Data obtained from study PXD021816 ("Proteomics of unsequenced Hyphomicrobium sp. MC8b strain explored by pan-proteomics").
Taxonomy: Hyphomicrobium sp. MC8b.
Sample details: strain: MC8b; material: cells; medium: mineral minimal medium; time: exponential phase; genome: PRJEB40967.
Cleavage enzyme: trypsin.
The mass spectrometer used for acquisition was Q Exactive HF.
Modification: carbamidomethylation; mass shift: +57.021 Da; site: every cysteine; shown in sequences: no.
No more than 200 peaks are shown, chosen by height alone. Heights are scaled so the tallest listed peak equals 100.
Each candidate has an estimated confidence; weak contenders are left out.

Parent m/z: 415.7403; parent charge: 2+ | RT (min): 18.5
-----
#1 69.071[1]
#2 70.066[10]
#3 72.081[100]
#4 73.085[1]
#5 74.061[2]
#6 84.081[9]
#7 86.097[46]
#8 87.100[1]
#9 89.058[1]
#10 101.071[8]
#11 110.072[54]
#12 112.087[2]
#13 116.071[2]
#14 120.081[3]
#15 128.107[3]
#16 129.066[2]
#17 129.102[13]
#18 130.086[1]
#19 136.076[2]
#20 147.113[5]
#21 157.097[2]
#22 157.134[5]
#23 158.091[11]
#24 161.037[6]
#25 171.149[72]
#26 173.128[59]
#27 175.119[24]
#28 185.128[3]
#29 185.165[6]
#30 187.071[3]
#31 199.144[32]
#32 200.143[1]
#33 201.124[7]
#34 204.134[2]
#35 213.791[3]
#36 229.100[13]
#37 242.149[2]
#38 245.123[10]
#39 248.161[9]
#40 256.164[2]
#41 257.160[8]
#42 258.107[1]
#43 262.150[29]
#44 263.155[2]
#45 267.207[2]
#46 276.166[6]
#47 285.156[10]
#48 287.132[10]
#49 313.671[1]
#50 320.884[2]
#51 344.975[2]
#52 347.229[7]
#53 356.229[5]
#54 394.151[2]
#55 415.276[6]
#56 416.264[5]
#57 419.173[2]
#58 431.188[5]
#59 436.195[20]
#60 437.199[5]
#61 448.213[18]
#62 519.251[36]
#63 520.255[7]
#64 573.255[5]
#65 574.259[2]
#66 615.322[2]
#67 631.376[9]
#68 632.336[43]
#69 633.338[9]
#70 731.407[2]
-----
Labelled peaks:
72.081 → imm V
73.085 → imm V M+1
86.097 → imm L/I
87.100 → imm L/I M+1
101.071 → internal AG-CO
112.087 → imm R-NH3
129.066 → internal AG
157.134 → internal IA-CO
158.091 → y1-NH3
171.149 → a2
175.119 → y1
185.128 → internal IA
187.071 → internal GE
199.144 → b2
242.149 → internal IAG
245.123 → y2-NH3
258.107 → internal AGE
262.150 → y2
263.155 → y2 M+1
431.188 → y4-NH3
448.213 → y4
519.251 → y5
520.255 → y5 M+1
632.336 → y6
633.338 → y6 M+1
731.407 → y7
Likeliest peptide: VVIAGESR
Match confidence: almost certain, 99%
Runners-up: nothing close
Backbone bonds with an ion: 6 of 7
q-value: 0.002
Protein: Methionine adenosyltransferase (SAMN04488557_3453, A0A1I7NTQ4)
Measured neutral mass: 829.466 Da